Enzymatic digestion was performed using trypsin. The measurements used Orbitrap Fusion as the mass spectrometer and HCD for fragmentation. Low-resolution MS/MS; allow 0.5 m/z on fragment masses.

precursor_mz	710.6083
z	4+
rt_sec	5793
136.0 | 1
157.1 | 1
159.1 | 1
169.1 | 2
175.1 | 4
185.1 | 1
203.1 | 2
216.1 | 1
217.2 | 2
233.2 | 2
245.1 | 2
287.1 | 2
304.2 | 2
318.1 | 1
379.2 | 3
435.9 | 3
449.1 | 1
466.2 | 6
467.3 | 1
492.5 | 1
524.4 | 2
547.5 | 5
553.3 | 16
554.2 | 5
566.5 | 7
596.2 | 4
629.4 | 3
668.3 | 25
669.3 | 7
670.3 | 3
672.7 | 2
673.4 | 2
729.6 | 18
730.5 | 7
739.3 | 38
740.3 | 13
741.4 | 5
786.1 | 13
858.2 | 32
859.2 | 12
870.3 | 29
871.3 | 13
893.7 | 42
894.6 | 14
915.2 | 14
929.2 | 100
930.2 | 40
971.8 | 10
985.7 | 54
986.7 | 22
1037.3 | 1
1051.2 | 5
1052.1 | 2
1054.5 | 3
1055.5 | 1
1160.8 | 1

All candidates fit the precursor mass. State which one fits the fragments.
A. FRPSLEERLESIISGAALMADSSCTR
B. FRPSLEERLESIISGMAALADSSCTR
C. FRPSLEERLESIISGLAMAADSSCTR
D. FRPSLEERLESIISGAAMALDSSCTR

FRPSLEERLESIISGAALMADSSCTR, option A. Matched b and y ions by option: 27 for A, 20 for B, 20 for C and 23 for D.

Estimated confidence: high
Fragment ions: 175.1 (y1+); 379.2 (y3+); 466.2 (y4+); 553.3 (y5+); 668.3 (y6+); 739.3 (y7+); 870.3 (y8+); 435.9 (y8++); 1054.5 (y10+); 629.4 (b10++); 729.6 (b12++); 786.1 (b13++); 858.2 (b15++); 893.7 (b16++); 929.2 (b17++); 985.7 (b18++); 1051.2 (b19++); 287.1 (b2-NH3+); 467.3 (y4+ isotope); 554.2 (y5+ isotope); 669.3 (y6+ isotope); 740.3 (y7+ isotope); 871.3 (y8+ isotope); 1055.5 (y10+ isotope)